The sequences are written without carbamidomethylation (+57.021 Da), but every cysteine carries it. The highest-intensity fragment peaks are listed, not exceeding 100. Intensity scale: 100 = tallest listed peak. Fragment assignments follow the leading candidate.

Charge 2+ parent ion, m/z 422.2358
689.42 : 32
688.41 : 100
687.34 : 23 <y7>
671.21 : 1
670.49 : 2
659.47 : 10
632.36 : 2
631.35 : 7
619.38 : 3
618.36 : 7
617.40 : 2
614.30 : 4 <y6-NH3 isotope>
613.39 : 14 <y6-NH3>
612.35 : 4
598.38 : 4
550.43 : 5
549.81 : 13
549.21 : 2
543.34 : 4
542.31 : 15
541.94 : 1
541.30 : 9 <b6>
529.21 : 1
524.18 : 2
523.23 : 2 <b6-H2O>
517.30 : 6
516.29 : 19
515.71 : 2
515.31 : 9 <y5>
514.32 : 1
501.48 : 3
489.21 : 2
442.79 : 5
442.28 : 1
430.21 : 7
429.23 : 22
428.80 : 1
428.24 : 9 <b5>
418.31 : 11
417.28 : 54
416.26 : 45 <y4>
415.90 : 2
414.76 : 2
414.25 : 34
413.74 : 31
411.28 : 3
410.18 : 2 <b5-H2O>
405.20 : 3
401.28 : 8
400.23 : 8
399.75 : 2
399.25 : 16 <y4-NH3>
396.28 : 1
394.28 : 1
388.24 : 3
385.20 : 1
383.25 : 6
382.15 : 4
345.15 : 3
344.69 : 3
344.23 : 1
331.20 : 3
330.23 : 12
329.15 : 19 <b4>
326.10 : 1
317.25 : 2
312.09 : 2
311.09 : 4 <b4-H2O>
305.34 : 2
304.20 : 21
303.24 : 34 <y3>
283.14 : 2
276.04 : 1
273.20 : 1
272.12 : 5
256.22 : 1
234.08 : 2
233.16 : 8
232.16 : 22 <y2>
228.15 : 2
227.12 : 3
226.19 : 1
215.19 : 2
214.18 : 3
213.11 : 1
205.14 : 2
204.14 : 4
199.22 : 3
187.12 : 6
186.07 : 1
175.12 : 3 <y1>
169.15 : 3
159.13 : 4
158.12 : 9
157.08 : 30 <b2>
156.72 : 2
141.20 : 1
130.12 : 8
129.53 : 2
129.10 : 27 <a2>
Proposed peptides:
- GVGDVIAGR | near certain
Mods: none
Calculated mass: 842.4610 Da
Explained intensity: 32%
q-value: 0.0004
Taxon: Prymnesium parvum
Neutral mass: 842.457 Da
Residues the ladder does not order: G1-V2, G3-D4

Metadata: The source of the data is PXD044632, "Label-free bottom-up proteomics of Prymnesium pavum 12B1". Biological source: Prymnesium parvum. Experimental condition: strain: 12B1; material: lyophilized cell pellet; extract: tryptic peptides (urea/SDS lysate). Digestion of the proteins employed trypsin. Peptides were fragmented with CID and the spectra were recorded on Orbitrap Fusion. Fragment tolerance: 0.5 m/z.